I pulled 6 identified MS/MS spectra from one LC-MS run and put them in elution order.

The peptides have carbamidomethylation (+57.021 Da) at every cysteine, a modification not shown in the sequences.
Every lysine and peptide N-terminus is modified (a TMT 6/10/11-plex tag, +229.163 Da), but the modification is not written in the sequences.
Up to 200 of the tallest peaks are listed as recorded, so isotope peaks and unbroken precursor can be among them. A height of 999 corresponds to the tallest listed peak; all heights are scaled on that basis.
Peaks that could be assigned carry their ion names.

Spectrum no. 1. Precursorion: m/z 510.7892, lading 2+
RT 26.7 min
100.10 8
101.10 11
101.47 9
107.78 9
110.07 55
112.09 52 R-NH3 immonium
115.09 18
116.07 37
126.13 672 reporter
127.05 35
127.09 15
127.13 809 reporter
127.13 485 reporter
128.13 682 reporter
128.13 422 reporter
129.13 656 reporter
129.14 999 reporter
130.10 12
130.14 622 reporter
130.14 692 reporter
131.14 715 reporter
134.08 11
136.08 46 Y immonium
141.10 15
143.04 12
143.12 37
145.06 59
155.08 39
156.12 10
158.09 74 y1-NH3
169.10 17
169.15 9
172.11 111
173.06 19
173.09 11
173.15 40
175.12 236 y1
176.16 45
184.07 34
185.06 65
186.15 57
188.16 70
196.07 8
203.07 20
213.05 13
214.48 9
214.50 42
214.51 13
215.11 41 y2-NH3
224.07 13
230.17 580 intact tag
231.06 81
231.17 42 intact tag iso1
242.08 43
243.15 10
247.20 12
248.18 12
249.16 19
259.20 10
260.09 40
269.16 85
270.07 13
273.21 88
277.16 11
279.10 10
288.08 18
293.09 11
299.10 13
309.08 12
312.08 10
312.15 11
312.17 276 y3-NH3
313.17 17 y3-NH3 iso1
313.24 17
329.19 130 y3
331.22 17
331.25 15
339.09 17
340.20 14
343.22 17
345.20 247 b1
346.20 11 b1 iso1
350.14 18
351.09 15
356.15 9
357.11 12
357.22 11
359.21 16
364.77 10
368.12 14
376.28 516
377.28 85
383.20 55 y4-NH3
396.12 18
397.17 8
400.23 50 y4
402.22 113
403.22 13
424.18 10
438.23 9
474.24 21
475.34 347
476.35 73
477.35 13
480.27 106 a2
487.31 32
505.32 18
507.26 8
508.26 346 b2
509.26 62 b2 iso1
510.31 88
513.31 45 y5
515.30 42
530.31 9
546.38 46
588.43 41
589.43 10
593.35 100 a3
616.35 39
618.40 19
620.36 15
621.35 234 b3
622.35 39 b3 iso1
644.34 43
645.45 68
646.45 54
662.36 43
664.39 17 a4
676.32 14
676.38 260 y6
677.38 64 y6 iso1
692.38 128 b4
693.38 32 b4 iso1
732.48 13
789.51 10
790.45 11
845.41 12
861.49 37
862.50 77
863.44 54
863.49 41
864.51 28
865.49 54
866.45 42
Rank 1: DYIAPGR
ID confidence: very high
Bond coverage: 5 of 6 | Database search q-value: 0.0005 | Protein's organism: Mus musculus

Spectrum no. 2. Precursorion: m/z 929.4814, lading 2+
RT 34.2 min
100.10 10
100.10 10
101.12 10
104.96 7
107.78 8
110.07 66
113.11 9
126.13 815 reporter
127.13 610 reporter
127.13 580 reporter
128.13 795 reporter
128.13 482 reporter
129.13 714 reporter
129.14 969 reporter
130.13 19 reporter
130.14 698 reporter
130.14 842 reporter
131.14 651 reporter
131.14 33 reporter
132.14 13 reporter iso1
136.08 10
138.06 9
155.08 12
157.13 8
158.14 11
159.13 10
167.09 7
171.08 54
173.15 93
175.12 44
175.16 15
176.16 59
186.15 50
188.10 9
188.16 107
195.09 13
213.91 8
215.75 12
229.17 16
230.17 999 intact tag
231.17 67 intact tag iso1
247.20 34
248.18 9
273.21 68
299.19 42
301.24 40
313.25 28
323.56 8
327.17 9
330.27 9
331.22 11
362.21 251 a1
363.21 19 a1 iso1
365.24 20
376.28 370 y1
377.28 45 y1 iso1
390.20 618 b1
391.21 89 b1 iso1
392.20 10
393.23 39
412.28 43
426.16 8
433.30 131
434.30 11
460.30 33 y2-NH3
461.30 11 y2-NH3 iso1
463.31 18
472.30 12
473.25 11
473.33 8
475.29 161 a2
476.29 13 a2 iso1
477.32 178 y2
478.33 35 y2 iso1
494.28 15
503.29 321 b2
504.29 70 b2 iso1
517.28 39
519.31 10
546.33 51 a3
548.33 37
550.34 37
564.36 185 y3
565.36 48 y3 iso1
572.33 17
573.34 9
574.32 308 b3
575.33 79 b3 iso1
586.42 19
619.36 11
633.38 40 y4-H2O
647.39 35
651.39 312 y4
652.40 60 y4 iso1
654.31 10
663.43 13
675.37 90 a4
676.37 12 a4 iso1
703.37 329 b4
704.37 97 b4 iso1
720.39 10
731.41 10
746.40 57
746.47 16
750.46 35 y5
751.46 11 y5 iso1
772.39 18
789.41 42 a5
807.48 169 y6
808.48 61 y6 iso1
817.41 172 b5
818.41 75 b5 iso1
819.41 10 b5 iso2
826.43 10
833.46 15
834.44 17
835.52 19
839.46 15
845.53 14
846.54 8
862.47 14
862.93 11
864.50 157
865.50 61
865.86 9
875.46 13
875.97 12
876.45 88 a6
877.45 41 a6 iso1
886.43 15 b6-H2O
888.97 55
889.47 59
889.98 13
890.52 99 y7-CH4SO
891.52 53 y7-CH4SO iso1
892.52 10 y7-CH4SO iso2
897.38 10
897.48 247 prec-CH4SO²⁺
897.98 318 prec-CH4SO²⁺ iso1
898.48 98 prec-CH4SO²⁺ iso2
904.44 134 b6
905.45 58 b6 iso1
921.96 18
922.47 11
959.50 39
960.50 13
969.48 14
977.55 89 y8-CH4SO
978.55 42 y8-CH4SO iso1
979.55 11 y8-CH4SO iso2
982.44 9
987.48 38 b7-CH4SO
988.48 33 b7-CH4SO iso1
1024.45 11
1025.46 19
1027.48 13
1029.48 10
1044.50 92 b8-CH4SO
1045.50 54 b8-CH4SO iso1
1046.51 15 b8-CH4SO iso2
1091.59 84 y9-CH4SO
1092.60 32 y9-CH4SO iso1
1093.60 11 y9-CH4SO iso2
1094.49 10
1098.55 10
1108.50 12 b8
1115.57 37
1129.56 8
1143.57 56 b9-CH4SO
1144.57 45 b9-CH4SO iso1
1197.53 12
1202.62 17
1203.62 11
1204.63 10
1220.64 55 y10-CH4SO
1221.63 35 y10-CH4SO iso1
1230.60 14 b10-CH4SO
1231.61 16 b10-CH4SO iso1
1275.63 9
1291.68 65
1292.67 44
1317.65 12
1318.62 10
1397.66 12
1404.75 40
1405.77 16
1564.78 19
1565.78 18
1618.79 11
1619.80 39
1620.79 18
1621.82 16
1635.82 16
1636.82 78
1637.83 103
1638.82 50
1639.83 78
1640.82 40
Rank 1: CLAENSM[Oxidation]GVSSTK
ID confidence: very high
Bond coverage: 12 of 12 | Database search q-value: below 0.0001 | Protein's organism: Mus musculus

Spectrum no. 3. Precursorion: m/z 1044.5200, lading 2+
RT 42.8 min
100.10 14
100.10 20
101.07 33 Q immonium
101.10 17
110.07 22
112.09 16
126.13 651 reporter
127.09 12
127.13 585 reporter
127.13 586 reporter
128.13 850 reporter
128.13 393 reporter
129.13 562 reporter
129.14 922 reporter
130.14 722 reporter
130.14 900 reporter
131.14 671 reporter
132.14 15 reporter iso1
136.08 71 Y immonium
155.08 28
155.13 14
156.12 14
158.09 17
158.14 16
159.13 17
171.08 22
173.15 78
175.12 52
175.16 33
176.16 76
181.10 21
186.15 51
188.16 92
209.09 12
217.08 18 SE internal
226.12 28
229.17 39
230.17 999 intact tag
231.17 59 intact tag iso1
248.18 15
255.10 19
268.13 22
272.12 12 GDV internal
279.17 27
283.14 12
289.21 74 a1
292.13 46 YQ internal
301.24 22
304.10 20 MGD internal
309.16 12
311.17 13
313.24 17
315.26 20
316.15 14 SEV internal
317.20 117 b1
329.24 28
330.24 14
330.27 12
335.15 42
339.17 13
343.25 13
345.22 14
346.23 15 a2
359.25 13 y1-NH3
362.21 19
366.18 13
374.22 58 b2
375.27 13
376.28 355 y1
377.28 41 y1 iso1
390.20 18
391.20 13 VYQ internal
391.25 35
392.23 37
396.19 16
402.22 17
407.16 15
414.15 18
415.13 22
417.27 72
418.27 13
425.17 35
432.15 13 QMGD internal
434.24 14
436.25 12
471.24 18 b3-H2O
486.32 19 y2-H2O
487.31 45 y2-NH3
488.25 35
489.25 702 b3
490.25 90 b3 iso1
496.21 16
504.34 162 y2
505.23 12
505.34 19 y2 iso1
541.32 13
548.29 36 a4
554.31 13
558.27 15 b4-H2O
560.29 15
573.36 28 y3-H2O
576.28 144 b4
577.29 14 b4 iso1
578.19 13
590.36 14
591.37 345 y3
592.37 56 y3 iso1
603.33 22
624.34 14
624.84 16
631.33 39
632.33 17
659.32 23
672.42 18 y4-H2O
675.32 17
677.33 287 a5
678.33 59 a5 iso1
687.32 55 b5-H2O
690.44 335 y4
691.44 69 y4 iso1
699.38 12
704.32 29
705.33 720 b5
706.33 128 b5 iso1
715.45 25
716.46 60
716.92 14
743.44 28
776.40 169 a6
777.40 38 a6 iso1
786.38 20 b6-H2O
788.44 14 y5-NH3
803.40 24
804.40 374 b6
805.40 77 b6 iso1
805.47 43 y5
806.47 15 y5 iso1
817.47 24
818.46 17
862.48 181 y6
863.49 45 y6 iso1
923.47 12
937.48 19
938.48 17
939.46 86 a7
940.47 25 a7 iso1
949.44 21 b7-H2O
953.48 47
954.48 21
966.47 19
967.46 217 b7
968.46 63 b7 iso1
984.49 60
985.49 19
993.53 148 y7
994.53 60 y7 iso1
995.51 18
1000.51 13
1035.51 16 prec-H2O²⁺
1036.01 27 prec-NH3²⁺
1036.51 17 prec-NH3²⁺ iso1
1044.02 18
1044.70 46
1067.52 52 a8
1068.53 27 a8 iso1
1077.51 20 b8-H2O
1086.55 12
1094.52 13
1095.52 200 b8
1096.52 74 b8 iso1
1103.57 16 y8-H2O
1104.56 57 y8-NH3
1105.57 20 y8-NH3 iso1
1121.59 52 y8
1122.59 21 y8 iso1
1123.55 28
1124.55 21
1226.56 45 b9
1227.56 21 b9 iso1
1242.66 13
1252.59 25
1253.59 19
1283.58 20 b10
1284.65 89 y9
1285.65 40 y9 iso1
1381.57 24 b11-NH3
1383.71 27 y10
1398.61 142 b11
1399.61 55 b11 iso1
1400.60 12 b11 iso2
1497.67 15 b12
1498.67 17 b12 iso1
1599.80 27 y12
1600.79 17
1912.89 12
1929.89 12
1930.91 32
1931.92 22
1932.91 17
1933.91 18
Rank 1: SGDSEVYQMGDVSQK
ID confidence: very high
Bond coverage: 14 of 14 | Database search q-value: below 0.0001 | Protein's organism: Mus musculus

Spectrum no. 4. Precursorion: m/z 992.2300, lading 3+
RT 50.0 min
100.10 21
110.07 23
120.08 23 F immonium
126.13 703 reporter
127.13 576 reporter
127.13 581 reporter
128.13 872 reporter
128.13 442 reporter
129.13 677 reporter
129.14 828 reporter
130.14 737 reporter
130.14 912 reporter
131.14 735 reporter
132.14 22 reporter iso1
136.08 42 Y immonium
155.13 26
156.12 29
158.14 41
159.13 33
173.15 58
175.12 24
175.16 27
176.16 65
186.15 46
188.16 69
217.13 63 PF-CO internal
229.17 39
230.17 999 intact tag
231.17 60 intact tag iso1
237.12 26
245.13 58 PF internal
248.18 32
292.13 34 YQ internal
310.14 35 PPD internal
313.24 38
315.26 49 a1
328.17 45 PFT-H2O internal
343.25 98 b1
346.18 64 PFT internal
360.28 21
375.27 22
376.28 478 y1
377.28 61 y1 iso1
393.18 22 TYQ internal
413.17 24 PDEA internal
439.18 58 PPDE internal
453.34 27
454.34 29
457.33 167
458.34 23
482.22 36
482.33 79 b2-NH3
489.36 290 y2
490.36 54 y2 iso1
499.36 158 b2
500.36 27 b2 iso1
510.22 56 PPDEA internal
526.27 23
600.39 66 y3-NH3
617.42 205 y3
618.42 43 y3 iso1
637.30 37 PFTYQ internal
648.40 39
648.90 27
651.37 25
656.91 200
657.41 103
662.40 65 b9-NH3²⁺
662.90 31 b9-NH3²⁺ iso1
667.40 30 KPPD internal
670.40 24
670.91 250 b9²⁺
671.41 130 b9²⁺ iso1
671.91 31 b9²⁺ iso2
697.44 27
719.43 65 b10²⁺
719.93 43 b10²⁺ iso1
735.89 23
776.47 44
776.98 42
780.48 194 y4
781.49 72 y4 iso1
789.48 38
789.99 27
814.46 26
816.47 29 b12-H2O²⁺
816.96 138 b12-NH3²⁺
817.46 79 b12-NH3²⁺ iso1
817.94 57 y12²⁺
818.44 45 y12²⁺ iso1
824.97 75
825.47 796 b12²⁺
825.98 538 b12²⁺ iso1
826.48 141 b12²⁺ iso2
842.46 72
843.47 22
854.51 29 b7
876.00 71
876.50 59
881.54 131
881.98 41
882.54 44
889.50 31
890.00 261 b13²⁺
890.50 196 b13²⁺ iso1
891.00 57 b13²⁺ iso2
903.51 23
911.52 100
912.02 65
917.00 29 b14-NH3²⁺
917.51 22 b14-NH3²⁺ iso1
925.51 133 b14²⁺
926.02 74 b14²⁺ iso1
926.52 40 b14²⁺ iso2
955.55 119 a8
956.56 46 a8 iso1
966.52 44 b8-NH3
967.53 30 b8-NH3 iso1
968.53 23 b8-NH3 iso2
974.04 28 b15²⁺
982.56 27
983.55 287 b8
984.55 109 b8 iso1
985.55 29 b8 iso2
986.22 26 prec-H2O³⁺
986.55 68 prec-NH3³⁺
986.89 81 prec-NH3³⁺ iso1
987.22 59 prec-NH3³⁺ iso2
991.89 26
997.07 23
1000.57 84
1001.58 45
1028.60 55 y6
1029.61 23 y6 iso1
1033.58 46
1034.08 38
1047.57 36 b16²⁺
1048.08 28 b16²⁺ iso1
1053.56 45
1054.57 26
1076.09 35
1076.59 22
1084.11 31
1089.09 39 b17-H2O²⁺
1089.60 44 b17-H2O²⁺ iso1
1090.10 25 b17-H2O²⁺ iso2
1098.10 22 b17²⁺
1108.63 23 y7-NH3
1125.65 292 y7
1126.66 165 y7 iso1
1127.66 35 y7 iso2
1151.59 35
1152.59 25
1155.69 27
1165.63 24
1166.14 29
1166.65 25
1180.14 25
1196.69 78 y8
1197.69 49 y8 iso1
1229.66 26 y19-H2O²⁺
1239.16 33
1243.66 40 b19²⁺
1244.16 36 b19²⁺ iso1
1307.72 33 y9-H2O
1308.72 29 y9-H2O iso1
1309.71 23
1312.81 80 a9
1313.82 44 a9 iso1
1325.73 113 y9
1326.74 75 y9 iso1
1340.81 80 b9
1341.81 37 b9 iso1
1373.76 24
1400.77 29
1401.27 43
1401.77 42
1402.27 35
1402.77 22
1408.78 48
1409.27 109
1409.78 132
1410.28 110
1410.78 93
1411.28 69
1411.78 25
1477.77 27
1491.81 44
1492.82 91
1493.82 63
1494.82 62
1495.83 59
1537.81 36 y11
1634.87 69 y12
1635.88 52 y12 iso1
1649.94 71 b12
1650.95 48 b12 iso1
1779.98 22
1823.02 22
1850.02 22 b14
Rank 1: LRPGSGGEKPPDEAPFTYQLK
ID confidence: very high
Bond coverage: 15 of 20 | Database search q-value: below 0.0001 | Protein's organism: Mus musculus

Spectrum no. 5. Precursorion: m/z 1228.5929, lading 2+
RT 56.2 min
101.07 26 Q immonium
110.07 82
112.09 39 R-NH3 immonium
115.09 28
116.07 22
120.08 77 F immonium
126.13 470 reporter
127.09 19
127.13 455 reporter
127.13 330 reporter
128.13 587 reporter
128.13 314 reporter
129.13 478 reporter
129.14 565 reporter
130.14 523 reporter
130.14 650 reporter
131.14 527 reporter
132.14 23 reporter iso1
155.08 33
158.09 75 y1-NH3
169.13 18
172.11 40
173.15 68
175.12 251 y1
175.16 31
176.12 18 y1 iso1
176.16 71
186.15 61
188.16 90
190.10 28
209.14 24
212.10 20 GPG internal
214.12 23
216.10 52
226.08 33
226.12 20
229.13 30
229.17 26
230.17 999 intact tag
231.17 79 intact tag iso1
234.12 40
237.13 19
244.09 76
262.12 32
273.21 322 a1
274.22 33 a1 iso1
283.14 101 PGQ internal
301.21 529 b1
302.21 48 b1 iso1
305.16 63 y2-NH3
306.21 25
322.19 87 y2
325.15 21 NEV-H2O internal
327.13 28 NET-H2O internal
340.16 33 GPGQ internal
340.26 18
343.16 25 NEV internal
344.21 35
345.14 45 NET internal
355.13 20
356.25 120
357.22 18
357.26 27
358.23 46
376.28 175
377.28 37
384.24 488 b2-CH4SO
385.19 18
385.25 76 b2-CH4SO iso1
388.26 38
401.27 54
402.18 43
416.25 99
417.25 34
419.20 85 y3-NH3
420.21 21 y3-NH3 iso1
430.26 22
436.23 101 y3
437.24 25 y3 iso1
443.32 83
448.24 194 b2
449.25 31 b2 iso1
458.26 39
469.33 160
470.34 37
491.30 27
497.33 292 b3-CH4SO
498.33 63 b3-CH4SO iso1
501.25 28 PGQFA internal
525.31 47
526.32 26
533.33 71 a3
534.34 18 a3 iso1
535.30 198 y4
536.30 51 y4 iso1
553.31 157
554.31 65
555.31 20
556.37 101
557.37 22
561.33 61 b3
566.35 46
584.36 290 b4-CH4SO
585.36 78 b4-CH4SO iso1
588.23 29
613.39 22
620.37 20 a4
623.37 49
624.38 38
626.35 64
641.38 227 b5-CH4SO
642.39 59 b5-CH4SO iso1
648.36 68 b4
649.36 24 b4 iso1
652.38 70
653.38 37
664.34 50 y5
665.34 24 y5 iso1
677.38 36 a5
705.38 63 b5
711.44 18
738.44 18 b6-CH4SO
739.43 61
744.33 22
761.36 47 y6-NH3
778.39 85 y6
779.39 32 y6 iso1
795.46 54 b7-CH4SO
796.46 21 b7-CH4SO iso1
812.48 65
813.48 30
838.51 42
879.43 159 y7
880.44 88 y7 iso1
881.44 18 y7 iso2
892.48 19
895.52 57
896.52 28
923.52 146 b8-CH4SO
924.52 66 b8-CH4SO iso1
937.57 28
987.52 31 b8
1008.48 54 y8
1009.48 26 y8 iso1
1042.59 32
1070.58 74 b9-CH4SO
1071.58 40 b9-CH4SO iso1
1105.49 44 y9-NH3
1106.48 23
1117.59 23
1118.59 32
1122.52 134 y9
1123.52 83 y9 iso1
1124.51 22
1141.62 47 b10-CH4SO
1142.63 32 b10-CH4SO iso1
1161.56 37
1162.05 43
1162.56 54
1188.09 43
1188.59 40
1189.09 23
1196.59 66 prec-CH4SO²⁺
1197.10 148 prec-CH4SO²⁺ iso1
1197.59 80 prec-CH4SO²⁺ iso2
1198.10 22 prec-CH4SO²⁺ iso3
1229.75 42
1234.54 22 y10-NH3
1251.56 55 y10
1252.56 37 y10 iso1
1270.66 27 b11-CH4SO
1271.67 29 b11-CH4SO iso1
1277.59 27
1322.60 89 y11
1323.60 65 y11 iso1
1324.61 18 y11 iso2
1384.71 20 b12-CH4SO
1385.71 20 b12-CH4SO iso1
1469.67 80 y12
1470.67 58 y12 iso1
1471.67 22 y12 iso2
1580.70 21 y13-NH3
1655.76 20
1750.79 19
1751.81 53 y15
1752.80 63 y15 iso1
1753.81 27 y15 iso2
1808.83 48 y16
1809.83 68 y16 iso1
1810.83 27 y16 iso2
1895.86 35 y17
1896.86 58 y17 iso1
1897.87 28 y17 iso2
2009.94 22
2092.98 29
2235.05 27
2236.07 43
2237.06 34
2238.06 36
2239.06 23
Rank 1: AM[Oxidation]LSGPGQFAENETNEVNFR
ID confidence: very high
Bond coverage: 17 of 19 | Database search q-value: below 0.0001 | Protein's organism: Mus musculus

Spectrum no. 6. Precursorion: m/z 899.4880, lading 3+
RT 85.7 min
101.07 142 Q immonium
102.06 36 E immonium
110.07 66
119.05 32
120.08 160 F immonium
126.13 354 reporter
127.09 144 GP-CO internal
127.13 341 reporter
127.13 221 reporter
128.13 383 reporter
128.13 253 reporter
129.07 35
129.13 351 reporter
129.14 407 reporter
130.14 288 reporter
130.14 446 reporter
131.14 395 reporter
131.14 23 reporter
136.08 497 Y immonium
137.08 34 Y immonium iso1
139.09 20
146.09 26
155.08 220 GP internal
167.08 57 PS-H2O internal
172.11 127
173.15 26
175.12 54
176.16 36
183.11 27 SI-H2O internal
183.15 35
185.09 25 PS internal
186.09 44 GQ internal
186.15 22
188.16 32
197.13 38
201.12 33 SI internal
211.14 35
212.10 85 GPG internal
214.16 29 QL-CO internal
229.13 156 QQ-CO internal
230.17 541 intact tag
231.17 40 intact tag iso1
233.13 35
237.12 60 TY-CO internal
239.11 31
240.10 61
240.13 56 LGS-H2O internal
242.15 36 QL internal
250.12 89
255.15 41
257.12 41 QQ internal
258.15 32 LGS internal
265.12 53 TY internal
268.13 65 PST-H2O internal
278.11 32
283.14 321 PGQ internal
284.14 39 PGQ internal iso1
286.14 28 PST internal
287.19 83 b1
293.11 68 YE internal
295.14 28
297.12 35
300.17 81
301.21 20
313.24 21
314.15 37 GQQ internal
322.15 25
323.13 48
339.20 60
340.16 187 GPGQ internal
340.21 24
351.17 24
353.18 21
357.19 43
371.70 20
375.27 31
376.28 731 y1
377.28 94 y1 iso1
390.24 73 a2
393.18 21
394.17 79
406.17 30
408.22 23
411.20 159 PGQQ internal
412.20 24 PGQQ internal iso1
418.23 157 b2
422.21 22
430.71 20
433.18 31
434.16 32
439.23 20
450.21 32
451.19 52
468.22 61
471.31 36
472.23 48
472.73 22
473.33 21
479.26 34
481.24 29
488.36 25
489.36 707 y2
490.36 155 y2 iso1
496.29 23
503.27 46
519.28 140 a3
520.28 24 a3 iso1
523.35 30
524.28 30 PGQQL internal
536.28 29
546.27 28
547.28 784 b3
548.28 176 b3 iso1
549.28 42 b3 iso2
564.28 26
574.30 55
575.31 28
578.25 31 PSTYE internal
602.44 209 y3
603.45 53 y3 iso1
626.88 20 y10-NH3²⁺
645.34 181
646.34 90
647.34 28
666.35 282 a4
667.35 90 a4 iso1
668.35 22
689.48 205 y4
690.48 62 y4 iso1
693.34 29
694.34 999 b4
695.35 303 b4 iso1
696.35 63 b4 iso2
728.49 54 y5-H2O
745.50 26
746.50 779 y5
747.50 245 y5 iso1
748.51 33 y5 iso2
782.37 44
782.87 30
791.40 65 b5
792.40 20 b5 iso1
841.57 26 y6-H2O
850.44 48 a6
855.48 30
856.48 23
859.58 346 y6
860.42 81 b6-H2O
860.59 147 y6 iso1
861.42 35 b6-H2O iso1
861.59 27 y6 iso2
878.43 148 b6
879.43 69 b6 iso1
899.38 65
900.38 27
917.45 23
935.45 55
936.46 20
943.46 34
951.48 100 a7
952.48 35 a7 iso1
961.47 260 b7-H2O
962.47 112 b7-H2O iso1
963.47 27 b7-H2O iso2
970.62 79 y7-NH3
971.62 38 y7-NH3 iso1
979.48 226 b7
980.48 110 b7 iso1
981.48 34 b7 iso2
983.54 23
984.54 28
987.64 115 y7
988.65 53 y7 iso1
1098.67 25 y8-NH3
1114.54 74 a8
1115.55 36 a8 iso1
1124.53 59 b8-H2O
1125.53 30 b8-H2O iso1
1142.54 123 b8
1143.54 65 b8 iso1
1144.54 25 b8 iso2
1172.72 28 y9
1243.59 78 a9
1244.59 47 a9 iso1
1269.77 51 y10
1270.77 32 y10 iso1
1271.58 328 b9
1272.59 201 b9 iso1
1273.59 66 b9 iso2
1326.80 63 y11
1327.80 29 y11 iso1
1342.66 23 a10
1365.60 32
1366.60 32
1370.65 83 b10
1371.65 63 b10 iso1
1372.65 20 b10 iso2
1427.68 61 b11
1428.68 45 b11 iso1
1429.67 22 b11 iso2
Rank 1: GMEFPSTYEVGPGQQLGSILK
ID confidence: very high
Bond coverage: 19 of 20 | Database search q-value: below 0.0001 | Protein's organism: Mus musculus

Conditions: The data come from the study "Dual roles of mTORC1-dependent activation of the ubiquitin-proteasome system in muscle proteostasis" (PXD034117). Origin (species): Mus musculus. The sample: material: skeletal muscle. Digestion protease: trypsin. Spectra from Q Exactive HF.